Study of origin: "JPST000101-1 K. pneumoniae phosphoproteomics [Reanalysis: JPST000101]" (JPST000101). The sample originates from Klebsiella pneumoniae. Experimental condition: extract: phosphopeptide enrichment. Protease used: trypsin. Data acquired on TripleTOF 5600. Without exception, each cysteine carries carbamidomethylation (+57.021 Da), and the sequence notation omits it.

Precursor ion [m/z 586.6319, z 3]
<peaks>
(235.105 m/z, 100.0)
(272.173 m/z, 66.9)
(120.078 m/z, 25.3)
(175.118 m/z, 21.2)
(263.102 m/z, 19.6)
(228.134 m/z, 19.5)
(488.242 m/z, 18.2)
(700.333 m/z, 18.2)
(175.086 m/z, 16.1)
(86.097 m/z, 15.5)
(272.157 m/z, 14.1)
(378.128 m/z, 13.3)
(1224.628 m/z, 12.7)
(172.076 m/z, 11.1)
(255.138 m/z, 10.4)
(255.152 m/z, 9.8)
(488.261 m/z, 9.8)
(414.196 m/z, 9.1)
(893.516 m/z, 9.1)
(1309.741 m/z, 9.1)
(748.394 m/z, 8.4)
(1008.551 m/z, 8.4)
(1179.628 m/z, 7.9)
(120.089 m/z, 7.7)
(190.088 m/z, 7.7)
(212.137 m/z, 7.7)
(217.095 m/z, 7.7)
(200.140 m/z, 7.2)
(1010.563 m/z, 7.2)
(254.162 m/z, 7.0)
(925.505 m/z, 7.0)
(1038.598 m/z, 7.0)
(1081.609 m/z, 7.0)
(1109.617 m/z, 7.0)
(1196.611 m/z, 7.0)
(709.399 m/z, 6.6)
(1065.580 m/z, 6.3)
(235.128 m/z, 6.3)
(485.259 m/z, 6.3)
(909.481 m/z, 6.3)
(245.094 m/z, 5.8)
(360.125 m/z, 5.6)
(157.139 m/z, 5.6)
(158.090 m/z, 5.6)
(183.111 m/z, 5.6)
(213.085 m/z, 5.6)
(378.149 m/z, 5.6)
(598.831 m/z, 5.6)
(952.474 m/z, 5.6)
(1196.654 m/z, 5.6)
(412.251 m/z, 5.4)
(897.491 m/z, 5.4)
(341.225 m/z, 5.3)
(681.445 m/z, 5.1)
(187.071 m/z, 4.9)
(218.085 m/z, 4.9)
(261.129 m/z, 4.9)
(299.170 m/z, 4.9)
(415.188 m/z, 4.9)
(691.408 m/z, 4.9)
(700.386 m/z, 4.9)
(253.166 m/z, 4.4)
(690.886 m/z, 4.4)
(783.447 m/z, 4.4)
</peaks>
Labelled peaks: 175.12: y1 +R, 272.17: y2 +P, 488.24: y4 +SE, 700.33: y6 +PD, 485.26: y8++ +LR, 1196.65: y10 +NI, 598.83: y10++, 1309.74: y11 +L, 690.89: y12++ +A, 748.39: y13++ +D, 263.10: b2 +DF, 378.13: b3 +D, 158.09: y1-NH3, 254.16: y2-H2O, 952.47: y8-NH3, 1065.58: y9-NH3, 1179.63: y10-NH3, 245.09: b2-H2O, 360.13: b3-H2O, 235.11: a2, 187.07: internal-DA, 200.14: internal-LN-CO, 213.09: internal-PD, 228.13: internal-LN, 299.17: internal-ALN, 414.20: internal-DALN, 86.10: Imm-L/I, 120.08: Imm-F
Best match: DFDALNILRPDSEPR
Confidence: firm, 99%
Modifications: none
Elemental formula: C76H120N22O26
Backbone bonds with an ion: 9 of 14
Neutral mass: 1756.874 Da